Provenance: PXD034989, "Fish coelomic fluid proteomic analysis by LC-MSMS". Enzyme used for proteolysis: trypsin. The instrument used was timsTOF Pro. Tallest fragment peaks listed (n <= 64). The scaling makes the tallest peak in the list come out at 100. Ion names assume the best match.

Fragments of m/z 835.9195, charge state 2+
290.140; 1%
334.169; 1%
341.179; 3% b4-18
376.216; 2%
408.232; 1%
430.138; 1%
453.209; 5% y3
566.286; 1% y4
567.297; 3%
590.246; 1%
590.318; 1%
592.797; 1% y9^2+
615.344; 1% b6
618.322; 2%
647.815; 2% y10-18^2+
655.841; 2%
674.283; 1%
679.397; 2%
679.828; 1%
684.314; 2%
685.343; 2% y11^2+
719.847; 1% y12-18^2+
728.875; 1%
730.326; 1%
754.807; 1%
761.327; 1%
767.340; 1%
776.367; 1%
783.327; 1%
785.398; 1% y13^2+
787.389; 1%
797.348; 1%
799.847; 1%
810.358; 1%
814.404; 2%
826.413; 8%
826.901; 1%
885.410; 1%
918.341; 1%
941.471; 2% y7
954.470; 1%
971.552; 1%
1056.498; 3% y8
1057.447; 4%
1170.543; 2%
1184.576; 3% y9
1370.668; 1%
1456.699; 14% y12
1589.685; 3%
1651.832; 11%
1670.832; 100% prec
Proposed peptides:
- TLSGQKDDFLIYDR: very high, 99%
Monoisotopic mass: 1669.8312 Da | Mass error: -4.0 ppm | Matched intensity: 66% | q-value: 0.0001 | Source protein: Selenoprotein P N-terminal domain-containing protein (selenop, A0A8C9WXN6) | Residues: 126-139 | Order not fixed by the main ion series: G4-Q5, D8-L10, Y12-R14